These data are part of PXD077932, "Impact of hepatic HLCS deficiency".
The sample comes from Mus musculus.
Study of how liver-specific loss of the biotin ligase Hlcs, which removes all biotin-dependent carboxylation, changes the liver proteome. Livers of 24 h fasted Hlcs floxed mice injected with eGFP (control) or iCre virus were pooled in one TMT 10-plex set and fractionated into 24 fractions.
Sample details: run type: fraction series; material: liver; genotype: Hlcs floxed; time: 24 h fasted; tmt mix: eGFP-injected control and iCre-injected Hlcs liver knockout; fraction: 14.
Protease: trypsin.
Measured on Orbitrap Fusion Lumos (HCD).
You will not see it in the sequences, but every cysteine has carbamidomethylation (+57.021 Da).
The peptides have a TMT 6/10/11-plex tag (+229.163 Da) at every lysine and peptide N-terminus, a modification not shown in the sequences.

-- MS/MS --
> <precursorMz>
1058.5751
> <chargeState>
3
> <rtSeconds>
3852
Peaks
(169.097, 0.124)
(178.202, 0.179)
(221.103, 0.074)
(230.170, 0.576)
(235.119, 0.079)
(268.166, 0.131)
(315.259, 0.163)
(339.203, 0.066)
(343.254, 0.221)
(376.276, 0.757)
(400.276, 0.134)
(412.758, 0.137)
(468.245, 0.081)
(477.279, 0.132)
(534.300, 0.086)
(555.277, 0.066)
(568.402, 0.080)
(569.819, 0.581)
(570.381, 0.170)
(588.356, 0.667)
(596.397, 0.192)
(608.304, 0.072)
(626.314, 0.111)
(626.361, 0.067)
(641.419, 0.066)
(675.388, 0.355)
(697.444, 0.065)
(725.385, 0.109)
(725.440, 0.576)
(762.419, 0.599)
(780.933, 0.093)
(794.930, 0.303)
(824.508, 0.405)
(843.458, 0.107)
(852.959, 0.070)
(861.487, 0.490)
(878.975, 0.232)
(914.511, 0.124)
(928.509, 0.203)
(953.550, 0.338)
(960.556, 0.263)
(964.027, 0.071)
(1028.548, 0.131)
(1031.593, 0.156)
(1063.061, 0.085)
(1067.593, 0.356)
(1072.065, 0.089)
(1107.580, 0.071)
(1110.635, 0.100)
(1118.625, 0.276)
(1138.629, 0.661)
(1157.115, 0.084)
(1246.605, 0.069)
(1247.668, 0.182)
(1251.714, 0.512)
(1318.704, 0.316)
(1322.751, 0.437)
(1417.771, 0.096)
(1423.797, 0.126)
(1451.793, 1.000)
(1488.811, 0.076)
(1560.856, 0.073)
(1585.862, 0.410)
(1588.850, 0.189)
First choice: IGPVEVENALAEHPAVAESAVVSSPDK
Reliability: 99%
Mods: only the fixed ones | Chemical formula: C134[13C]8H231N33[15N]2O46 | Calculated mass: 3172.7022 Da | Error: +0.4 ppm | Backbone bonds with an ion: 24 of 26 | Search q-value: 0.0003 | From protein: Acyl-coenzyme A synthetase ACSM1, mitochondrial (Acsm1, Q91VA0) | Position in protein: 475-501 | Species: Mus musculus | Measured neutral mass: 3172.703 Da | Order taken from the database: P3-V4, P25-D26
Identified fragments: 169.097 int PA, 230.170 whole tag, 235.119 int HP, 268.166 int PAV, 315.259 a1, 339.203 int PAVA, 343.254 b1, 376.276 y1, 400.276 b2, 468.245 int PAVAE, 555.277 int PAVAES, 568.402 a4, 588.356 y3, 596.397 b4, 675.388 y4, 697.444 a5, 725.440 b5, 762.419 y5, 794.930 b13²⁺, 824.508 b6, 843.458 b14²⁺, 852.959 y15-H2O²⁺, 861.487 y6, 878.975 b15²⁺, 928.509 b16²⁺, 953.550 b7, 960.556 y7, 964.027 b17²⁺, 1028.548 b18²⁺, 1031.593 y8, 1063.061 b19-H2O²⁺, 1067.593 b8, 1072.065 b19²⁺, 1107.580 b20²⁺, 1110.635 a9, 1118.625 y9, 1138.629 b9, 1157.115 b21²⁺, 1247.668 y10, 1251.714 b10, 1318.704 y11, 1322.751 b11, 1417.771 y12, 1423.797 a12, 1451.793 b12, 1488.811 y13, 1560.856 a13, 1585.862 y14, 1588.850 b13